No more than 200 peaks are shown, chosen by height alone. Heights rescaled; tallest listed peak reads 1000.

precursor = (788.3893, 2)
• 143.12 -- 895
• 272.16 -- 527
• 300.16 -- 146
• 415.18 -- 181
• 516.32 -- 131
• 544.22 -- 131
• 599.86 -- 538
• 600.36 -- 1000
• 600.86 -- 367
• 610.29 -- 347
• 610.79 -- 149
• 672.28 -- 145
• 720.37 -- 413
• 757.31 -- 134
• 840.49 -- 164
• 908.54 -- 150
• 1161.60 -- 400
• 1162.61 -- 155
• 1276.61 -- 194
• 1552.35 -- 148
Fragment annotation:
516.32  y(4)
720.37  y(6) +GM[+15.9949]
1161.60  y(10)
1276.61  y(11) +D
300.16  b(2) +[+57.0215]-IE
415.18  b(3) +D
544.22  b(4) +E
672.28  b(5) +Q
840.49  y(8)-CH4SO
143.12  a(1)
272.16  a(2)
1162.61  y(10) isotope
Interpretation: [+57.0215]-IEDEQALGM[+15.9949]QLQK (prob. 70%); alternatively another sequence or form (prob. 30%)
Measured neutral mass: 1574.764 Da

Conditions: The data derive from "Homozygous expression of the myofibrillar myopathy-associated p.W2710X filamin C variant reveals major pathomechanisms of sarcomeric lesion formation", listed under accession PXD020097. The origin of the sample is Mus musculus. Sample details: material: soleus muscle fiber sarcoplasm, laser-microdissected; extract: tryptic digest. The digestion used trypsin. The mass spectrometer was Q Exactive.